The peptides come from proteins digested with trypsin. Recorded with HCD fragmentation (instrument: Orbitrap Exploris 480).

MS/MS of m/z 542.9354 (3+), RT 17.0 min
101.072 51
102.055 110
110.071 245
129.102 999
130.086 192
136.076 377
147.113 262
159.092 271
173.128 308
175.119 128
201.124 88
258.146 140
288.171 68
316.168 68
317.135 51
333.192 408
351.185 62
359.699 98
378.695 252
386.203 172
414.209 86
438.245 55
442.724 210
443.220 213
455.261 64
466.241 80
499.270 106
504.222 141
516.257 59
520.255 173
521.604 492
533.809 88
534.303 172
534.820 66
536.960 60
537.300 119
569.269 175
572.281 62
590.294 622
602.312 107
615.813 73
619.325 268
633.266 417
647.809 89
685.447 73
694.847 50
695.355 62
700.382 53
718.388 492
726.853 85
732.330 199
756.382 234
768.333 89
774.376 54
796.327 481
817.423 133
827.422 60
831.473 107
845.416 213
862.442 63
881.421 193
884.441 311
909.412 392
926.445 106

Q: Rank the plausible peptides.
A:
* RAM[Oxidation]EEYIKGAEWK 99%

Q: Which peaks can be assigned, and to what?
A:
- 129.102: y1-H2O
- 590.294: y5
- 718.388: y6
- 521.604: precursor-CH4SO^3
- 796.327: b6
- 633.266: b5
- 333.192: y2
- 909.412: b7
- 136.076: imm. Y
- 159.092: imm. W
- 147.113: y1
- 845.416: b7-CH4SO
- 732.330: b12-NH3^2
- 881.421: a7
- 130.086: y1-NH3
- 569.269: b5-CH4SO
- 386.203: int(KGAE)
- 504.222: b4
- 102.055: imm. E
- 831.473: y7
- 359.699: y6^2
- 768.333: a6
- 647.809: b11^2
- 316.168: y2-NH3
- 572.281: y5-H2O
- 351.185: y6-NH3^2
- 700.382: y6-H2O
- 317.135: b5^2

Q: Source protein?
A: Uncharacterized protein (Amuc_1656, B2UM31), residues 87 to 99.

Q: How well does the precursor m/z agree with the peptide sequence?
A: The deviation from the calculated m/z of 542.9363 is -1.7 ppm.